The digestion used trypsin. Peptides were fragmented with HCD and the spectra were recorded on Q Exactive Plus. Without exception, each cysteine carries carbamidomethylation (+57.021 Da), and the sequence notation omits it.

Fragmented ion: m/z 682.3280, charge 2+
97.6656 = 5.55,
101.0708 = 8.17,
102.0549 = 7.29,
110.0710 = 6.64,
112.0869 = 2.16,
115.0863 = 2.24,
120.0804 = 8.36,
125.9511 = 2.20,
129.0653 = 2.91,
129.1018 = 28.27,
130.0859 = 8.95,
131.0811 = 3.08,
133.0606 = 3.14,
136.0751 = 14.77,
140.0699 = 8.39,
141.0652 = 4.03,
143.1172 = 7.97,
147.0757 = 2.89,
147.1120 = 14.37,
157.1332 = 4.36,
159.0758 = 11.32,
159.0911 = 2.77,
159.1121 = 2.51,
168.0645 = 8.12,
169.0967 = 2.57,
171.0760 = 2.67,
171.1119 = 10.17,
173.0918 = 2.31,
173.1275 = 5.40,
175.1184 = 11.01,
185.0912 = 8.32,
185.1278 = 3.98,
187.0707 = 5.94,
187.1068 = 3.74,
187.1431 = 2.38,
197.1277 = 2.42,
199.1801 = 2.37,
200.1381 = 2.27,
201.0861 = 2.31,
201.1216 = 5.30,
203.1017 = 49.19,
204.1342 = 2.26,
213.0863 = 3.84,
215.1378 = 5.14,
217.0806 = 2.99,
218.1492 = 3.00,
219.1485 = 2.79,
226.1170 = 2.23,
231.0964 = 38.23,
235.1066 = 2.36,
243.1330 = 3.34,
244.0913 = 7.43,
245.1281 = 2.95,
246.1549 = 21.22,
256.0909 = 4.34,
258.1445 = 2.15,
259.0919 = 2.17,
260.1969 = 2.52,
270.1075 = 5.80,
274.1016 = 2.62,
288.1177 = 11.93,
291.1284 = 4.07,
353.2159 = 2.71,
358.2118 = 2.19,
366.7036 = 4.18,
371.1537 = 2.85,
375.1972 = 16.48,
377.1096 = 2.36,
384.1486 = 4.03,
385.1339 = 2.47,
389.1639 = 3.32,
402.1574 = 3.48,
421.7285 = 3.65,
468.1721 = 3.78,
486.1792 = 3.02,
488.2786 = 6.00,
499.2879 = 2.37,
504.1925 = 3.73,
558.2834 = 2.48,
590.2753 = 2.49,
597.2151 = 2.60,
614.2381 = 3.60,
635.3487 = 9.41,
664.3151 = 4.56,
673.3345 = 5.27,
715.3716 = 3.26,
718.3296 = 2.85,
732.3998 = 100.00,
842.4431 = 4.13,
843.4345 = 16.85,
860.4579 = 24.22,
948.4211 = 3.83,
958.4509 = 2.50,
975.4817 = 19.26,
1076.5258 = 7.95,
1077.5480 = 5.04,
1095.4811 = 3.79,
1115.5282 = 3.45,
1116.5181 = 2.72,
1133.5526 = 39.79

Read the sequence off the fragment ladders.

From precursor m/z 682.3280 and charge 2+, the neutral mass comes to 1362.641 Da.

The y-ion series, read from the C-terminus, with a start of 19.018 (water plus a proton):
y1 175.1184: +156.1006 = R
y2 246.1549: +71.0365 = A
y3 375.1972: +129.0423 = E
y4 488.2786: +113.0814 = L/I
y5 635.3487: +147.0701 = F
y6 732.3998: +97.0511 = P
y7 860.4579: +128.0581 = Q
y8 975.4817: +115.0238 = D
y9 1076.5258: +101.0441 = T
y10 1133.5526: +57.0268 = G
From the last y ion to the whole peptide (MH+): 230.10 = a gap that could be E + T, or M + V

Series: b; read from: N-terminus; start: a proton (1.007):
b2 231.0964: +230.0891 = a gap that could be E + T, or M + V
b3 288.1177: +57.0213 = G
b4 389.1639: +101.0462 = T
b5 504.1925: +115.0286 = D

Sequence with mass gaps: [230.0891]GTDQPFLEAR. Any L could be I.

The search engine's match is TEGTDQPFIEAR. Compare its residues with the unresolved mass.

230.0891: TE, 230.090 by calculation
Peptide mass: 1362.642 Da (calculated).

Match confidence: 99%
Explained peaks: y1 (175.1184), y2 (246.1549), y3 (375.1972), y4 (488.2786), y5 (635.3487), y6 (732.3998), y6++ (366.7036), y7 (860.4579), y8 (975.4817), y9 (1076.5258), y10 (1133.5526), b2 (231.0964), b3 (288.1177), b4 (389.1639), b5 (504.1925), y6-NH3 (715.3716), y7-H2O (842.4431), y7-NH3 (843.4345), y7-H2O++ (421.7285), y8-NH3 (958.4509), y10-NH3 (1116.5181), b2-H2O (213.0863), b3-H2O (270.1075), b4-H2O (371.1537), b5-H2O (486.1792), b6-H2O (614.2381), a2 (203.1017), GT-CO internal (131.0811), GT-H2O internal (141.0652), GT internal (159.0758), EA-CO internal (173.0918), EG internal (187.0707), EA internal (201.0861), IE-CO internal (215.1378), TD internal (217.0806), QP internal (226.1170), IE internal (243.1330), DQ internal (244.0913), PF internal (245.1281), GTD-H2O internal (256.0909), GTD internal (274.1016), PFI internal (358.2118), GTDQ internal (402.1574), imm. Q (101.0708), imm. E (102.0549), imm. R-NH3 (112.0869), imm. F (120.0804)